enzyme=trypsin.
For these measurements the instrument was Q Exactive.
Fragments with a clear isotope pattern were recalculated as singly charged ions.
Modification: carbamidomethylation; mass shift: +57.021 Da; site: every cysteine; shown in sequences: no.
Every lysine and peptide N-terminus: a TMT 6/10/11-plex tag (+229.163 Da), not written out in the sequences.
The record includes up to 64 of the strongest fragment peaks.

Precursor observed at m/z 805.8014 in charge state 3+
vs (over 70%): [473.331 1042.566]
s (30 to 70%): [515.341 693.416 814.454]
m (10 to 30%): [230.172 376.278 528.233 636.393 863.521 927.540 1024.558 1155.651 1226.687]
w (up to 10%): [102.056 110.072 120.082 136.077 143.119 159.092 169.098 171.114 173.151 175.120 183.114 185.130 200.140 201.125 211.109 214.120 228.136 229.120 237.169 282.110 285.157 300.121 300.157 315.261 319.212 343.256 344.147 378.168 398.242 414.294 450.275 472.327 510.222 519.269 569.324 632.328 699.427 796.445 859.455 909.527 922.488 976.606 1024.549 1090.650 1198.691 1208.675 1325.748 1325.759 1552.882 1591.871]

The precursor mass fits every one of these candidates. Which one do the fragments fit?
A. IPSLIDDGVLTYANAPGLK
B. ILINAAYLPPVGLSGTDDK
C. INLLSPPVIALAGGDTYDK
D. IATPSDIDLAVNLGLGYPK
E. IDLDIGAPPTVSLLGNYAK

Selected: D, IATPSDIDLAVNLGLGYPK. Match counts for b and y ions: 3 for A, 2 for B, 2 for C, 19 for D and 3 for E.

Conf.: high
Fragment assignments:
136.077	immonium Y
143.119	int AV-CO
171.114	int AV
185.130	int LA
200.140	int NL-CO
201.125	int DI-CO
214.120	int VN
228.136	int NL
229.120	int DI
230.172	tag ion
237.169	y2^2
282.110	int PSD-H2O
285.157	int AVN
300.121	int PSD
300.157	int DLA
315.261	a1
343.256	b1
344.147	int DID
376.278	y1
398.242	int LAVN
414.294	b2
473.331	y2
515.341	b3
528.233	int PSDID
636.393	y3
693.416	y4
699.427	b5
796.445	b6-H2O
814.454	b6
863.521	y6
909.527	b7-H2O
927.540	b7
976.606	y7
1024.549	b8-H2O
1042.566	b8
1090.650	y8
1155.651	b9
1198.691	a10
1208.675	b10-H2O
1226.687	b10
1325.748	b11
1552.882	b13